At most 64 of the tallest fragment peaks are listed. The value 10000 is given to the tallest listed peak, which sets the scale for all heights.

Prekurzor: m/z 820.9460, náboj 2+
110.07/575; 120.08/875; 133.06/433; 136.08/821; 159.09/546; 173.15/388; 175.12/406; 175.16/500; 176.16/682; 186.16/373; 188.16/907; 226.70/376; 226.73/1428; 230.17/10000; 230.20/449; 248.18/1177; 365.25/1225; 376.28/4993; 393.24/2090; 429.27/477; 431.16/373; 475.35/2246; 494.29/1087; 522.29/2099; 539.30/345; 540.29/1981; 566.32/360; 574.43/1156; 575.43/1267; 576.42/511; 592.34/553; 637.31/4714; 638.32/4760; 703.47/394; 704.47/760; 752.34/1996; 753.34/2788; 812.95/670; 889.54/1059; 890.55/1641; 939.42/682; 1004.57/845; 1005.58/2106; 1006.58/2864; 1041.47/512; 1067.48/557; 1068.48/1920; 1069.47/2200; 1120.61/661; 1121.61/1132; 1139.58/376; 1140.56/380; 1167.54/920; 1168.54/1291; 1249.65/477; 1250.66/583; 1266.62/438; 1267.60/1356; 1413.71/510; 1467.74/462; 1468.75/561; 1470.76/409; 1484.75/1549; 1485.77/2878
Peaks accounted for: 376.28 -> y1, 475.35 -> y2, 574.43 -> y3, 703.47 -> y4, 889.54 -> y5, 1004.57 -> y6, 393.24 -> b1, 522.29 -> b2, 637.31 -> b3, 752.34 -> b4, 1067.48 -> b6, 365.25 -> a1, 494.29 -> a2, 431.16 -> DWE internal, 136.08 -> imm(Y), 159.09 -> imm(W), 230.17 -> tag ion
Top candidate: (tmt)-YEN(deam)DWEVVK(tmt) - confident, 99%
Calculated monoisotopic mass: 1639.8499 Da | Explained intensity: 43% | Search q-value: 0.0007 | From protein: 2,3-bisphosphoglycerate-independent phosphoglycerate mutase 1 (PGM1, O04499) | Position in protein: 213-221 | Order not fixed by the main ion series: none

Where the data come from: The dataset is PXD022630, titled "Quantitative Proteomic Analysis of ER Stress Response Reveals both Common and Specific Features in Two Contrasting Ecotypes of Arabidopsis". Sample species: Arabidopsis thaliana. The study compares the proteome response to endoplasmic reticulum stress, induced by tunicamycin, in seedlings of two Arabidopsis ecotypes (Col and Ler) differing in stress sensitivity, with a bzip28 bzip60 double mutant in the Col background as a further control. Untreated and treated seedlings were analysed in three biological replicates using TMT isobaric labelling, so each run holds a mix of conditions. Experimental condition: material: whole seedlings. Digestion: trypsin. Instrument: Q Exactive, HCD.